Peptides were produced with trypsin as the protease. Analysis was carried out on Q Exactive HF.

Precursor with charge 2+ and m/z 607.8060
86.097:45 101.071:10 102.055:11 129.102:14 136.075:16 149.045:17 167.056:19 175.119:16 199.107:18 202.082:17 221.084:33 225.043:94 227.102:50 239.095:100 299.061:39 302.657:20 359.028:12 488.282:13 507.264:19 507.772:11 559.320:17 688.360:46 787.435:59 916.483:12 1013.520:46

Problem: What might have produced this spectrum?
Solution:
* SNPEVEAALER - very high, 99%

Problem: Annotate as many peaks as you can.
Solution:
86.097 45 L/I immonium
101.071 10 unknown
102.055 11 E immonium
129.102 14 unknown
136.075 16 unknown
149.045 17 unknown
167.056 19 unknown
175.119 16 y1
199.107 18 unknown
202.082 17 b2
221.084 33 unknown
225.043 94 unknown
227.102 50 unknown
239.095 100 unknown
299.061 39 unknown
302.657 20 unknown
359.028 12 unknown
488.282 13 y4
507.264 19 y9++
507.772 11 unknown
559.320 17 y5
688.360 46 y6
787.435 59 y7
916.483 12 y8
1013.520 46 y9

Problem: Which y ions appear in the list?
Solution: y1, y4, y5, y6, y7, y8 and y9.